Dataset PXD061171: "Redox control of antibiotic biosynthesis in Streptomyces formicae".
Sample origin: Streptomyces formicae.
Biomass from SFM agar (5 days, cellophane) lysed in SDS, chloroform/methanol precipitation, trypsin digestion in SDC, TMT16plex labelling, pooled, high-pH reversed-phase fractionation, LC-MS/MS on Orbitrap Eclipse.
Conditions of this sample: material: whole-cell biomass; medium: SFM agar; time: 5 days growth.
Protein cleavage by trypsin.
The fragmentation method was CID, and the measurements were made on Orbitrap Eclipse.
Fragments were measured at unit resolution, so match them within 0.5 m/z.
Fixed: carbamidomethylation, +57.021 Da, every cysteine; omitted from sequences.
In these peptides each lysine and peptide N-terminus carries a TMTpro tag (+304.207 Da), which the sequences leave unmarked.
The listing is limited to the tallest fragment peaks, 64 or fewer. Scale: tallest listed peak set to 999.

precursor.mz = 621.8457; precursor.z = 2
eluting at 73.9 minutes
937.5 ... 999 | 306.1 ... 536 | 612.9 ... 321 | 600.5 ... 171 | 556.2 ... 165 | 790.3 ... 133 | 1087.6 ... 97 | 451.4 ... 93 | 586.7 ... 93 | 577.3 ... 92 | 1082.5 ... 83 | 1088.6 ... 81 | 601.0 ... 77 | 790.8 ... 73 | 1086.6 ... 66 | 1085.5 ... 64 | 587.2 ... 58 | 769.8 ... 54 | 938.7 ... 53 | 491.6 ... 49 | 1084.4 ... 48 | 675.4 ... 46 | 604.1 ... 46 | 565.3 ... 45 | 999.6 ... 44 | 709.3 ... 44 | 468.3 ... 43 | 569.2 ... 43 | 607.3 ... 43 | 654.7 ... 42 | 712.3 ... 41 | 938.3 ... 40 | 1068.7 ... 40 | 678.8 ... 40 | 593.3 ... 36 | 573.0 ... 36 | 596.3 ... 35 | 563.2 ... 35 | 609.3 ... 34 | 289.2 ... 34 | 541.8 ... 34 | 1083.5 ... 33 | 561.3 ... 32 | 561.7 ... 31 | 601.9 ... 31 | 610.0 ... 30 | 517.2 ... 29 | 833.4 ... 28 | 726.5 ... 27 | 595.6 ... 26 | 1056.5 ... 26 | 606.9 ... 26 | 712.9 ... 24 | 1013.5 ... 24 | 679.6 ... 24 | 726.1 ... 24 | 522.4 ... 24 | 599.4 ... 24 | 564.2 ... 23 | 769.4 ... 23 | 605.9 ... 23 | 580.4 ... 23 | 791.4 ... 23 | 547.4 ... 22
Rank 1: YQLLDMR [85%]
Error: +0.5 ppm; Intensity explained: 42%; Bond coverage: 4 of 6; Observed mass: 1241.677 Da; Residues the ladder does not order: L4-D5, M6-R7
Interpreted peaks:
y2-NH3 289.2
y2 306.1
b1 468.3
y4-NH3 517.2
b2 596.3
precursor-H2O^2+ 612.9
b3 709.3
b5 937.5